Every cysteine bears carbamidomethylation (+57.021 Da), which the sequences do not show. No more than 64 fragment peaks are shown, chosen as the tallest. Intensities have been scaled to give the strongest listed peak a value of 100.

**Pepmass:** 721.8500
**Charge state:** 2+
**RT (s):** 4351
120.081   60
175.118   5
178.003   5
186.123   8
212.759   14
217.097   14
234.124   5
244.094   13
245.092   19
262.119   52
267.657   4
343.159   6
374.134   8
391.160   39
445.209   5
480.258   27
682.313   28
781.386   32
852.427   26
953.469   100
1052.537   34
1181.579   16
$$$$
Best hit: FNEVTAVSDFSAR - secure
Modified residues: none
Formula: C63H95N17O22
Theoretical neutral mass: 1441.6838 Da
Intensity explained: 90%
Bonds covered: 8 of 12
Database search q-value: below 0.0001
Measured neutral mass: 1441.685 Da
Order not shown by the fragments: F1-N2, S8-D9, F10-A12
Fragment assignments:
* 120.081 = Imm-F
* 175.118 = y_1
* 234.124 = a_2
* 244.094 = int(NE)
* 245.092 = b_2-NH3
* 262.119 = b_2
* 343.159 = int(NEV)
* 374.134 = b_3-NH3
* 391.160 = b_3
* 480.258 = y_4
* 682.313 = y_6
* 781.386 = y_7
* 852.427 = y_8
* 953.469 = y_9
* 1052.537 = y_10
* 1181.579 = y_11

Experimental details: The sample was obtained from Microbacterium sp. The sample: strain: Viu2A. Digestion of the proteins employed trypsin. The measurements were made on Q Exactive HF.